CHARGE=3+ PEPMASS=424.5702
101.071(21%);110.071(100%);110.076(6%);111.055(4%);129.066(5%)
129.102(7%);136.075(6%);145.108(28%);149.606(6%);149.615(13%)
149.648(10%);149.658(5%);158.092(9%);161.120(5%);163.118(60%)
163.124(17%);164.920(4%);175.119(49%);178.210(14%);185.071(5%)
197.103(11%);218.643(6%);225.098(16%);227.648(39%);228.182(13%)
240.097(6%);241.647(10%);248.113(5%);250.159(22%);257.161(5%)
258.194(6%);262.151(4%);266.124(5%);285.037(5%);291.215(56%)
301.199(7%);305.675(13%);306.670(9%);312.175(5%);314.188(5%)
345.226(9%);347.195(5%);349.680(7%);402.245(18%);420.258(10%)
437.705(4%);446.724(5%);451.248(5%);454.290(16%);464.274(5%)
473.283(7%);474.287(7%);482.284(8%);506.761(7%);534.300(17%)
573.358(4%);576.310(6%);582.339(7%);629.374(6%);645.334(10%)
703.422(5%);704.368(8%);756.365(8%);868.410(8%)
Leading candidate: [iTRAQ4plex]-ISHQQNEK[iTRAQ4plex]
How sure: 99%
Chemical formula: C48[13C]6H90N16[15N]2O17; Precursor error: +1.1 ppm; Share of listed intensity explained: 40%; Species: Mus musculus
Annotated peaks:
101.071 Imm-Q
110.071 Imm-H
145.108 cleaved tag
241.647 b3++
258.194 b1
291.215 y1
305.675 b4++
345.226 b2
402.245 y2-H2O
420.258 y2
454.290 a3
464.274 b3-H2O
482.284 b3
534.300 y3
645.334 y4-NH3

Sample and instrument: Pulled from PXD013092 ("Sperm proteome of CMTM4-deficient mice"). Sample origin: Mus musculus. Sample conditions: material: sperm; itraq mix: Cmtm4 knockout and wild type. Protease for the digest: trypsin. Note that the instrument was Q Exactive.